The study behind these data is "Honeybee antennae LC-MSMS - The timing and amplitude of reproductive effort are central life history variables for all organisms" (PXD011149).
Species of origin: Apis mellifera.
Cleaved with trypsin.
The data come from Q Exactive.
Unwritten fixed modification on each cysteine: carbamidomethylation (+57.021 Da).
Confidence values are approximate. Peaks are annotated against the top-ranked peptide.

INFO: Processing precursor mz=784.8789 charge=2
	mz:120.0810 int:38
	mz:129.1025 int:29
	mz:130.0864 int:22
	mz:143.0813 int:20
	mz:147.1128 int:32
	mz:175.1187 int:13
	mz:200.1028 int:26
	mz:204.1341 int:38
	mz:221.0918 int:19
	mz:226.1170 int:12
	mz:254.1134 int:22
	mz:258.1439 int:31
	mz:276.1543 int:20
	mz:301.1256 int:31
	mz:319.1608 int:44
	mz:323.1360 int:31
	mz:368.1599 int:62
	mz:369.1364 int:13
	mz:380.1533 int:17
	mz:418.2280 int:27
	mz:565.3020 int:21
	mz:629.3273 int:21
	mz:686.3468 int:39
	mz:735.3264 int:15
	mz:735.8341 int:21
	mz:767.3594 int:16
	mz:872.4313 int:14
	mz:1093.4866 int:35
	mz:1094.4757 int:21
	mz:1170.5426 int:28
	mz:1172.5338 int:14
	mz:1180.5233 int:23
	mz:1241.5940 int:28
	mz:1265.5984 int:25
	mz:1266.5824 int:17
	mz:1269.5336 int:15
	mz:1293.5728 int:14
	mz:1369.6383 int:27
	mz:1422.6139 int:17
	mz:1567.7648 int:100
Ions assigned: y1-H2O = 129.1025; y1-NH3 = 130.0864; y1 = 147.1128; b2 = 200.1028; y2-H2O = 258.1439; y2 = 276.1543; b10 = 1093.4866; y10 = 1170.5426; b11 = 1180.5233; y11 = 1241.5940; y12 = 1369.6383
Likeliest peptide: AQQALQNTTDSIEK + a sodium ion in place of a proton (+21.982 Da) (site open)
Match confidence: 0.90
Next best: none found
Organism: Apis mellifera
Measured neutral mass: 1567.743 Da